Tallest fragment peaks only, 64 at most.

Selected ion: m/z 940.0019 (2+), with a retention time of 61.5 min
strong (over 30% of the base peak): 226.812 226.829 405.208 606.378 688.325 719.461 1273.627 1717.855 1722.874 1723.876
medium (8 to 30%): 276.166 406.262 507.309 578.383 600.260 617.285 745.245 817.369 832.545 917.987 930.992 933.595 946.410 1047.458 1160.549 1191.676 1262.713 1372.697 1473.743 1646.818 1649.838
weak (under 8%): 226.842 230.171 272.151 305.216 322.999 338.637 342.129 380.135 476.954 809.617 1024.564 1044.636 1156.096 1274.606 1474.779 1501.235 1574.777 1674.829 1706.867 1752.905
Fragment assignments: 276.166 = y2 +TR; 405.208 = y3 +E; 617.285 = y5 +PD; 688.325 = y6 +A; 817.369 = y7 +E; 946.410 = y8 +E; 1047.458 = y9 +T; 1160.549 = y10 +L; 1273.627 = y11 +L; 1372.697 = y12 +V; 1473.743 = y13 +T; 406.262 = b1 +(+304.21)-T; 507.309 = b2 +T; 606.378 = b3 +V; 719.461 = b4 +L; 832.545 = b5 +L; 933.595 = b6 +T; 1191.676 = b8 +EE; 1262.713 = b9 +A; 600.260 = y5-17; 578.383 = a3; 930.992 = precursor-18(2+); 342.129 = int. PDE; 305.216 = whole tag
First choice: (+304.21)-TTVLLTEEAPDETR, 99%
Elemental formula: C74[13C]7H136N18[15N]2O30 | Calculated mass: 1877.9907 Da | Error: -0.8 ppm | Intensity explained: 54% | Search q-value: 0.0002 | Protein's organism: Bdellovibrio bacteriovorus | Order taken from the database: P10-D11, T13-R14

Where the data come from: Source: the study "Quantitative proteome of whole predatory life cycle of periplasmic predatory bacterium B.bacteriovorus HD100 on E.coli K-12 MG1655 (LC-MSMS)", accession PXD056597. The biological material was derived from Bdellovibrio bacteriovorus HD100. Sample conditions: strain: HD100 and K-12 MG1655; material: cell pellet; genotype: wild type; medium: Ca/HEPES buffer. The sample was digested using trypsin. The instrument used was Orbitrap Fusion Lumos.